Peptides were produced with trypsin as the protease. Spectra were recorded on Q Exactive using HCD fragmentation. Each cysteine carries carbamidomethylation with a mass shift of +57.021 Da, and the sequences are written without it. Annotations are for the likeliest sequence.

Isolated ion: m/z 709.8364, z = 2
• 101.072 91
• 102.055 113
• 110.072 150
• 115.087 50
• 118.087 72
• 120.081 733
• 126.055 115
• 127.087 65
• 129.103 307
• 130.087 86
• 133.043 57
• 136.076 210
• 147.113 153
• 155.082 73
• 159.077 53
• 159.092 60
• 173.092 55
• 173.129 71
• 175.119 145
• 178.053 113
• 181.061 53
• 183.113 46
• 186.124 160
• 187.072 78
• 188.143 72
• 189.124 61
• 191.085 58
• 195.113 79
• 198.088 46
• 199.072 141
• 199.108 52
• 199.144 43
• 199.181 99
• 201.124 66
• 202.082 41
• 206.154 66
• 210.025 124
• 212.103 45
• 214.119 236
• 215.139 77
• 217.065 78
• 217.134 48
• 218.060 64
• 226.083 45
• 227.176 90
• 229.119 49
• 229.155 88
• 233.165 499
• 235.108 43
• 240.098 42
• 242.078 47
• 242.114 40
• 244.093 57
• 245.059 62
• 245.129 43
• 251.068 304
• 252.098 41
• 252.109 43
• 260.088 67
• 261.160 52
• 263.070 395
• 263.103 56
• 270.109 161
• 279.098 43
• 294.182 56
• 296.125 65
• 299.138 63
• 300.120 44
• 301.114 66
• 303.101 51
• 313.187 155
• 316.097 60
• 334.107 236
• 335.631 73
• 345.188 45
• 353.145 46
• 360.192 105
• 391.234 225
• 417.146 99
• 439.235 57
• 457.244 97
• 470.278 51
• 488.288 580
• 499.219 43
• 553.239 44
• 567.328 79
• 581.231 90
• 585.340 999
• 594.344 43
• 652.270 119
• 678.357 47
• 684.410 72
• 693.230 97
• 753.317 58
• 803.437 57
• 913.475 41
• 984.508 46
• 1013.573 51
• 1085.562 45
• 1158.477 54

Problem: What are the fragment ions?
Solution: 147.113 is y1, 294.182 is y2, 391.234 is y3, 488.288 is y4, 585.340 is y5, 684.410 is y6, 913.475 is y8, 457.244 is y8²⁺, 984.508 is y9, 1085.562 is y10, 263.070 is b2, 334.107 is b3, 129.103 is y1-H2O, 130.087 is y1-NH3, 470.278 is y4-H2O, 199.072 is b2-CH4SO, 245.059 is b2-H2O, 270.109 is b3-CH4SO, 316.097 is b3-H2O, 417.146 is b4-H2O, 301.114 is int. AND, 439.235 is int. PPPF, 120.081 is Imm-F

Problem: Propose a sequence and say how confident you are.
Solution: M[Oxidation]DATANDVPPPFK
Est. probability: 99%

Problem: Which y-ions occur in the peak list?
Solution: y1, y2, y3, y4, y5, y6, y8, y9 and y10.

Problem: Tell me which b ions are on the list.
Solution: b2 and b3.